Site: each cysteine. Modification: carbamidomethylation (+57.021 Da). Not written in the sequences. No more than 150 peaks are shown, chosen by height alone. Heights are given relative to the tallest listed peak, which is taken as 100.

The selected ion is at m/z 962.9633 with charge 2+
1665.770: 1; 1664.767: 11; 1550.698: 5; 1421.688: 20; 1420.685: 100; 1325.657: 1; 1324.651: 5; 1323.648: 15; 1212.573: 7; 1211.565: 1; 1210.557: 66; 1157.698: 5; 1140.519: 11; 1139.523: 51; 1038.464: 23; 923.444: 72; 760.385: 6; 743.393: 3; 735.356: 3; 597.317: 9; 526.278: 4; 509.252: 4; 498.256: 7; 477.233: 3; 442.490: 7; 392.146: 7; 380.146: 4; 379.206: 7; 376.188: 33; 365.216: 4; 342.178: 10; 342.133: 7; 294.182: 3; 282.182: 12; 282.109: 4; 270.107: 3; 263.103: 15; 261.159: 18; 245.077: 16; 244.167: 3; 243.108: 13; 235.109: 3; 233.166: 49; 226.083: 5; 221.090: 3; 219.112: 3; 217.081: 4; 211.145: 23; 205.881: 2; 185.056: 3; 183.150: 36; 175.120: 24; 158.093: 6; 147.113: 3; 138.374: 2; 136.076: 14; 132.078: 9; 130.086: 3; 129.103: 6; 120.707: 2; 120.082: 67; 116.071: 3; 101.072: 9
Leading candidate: IFDEPLATDYYAFGFR
Est. probability: 99%
Also possible: -
Modified residues: none; Calculated monoisotopic mass: 1923.9043 Da; Mass error: +4.0 ppm; Explained intensity: 86%; Observed mass: 1923.912 Da; Residues whose order the peaks leave open: I1-F2, G14-F15
Fragment ions: 175.12 = y1 | 379.21 = y3 | 526.28 = y4 | 597.32 = y5 | 760.39 = y6 | 923.44 = y7 | 1038.46 = y8 | 1139.52 = y9 | 1210.56 = y10 | 1323.65 = y11 | 1420.69 = y12 | 1664.77 = y14 | 261.16 = b2 | 376.19 = b3 | 158.09 = y1-NH3 | 509.25 = y4-NH3 | 233.17 = a2 | 183.15 = internal-PL-CO | 211.15 = internal-PL | 217.08 = internal-TD | 219.11 = internal-AF | 235.11 = internal-YA | 245.08 = internal-DE | 263.10 = internal-FD | 282.18 = internal-PLA | 342.13 = internal-DEP | 380.15 = internal-TDY | 392.15 = internal-FDE | 498.26 = internal-PLATD | 120.08 = imm(F) | 136.08 = imm(Y) | 1140.52 = y9 isotope | 1211.57 = y10 isotope | 1324.65 = y11 isotope | 1325.66 = y11 2nd isotope | 1421.69 = y12 isotope | 1665.77 = y14 isotope

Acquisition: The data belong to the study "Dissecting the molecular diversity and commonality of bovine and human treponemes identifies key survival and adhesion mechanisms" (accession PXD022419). Sample details: material: cell pellet. Proteins were digested with trypsin. The data come from Q Exactive.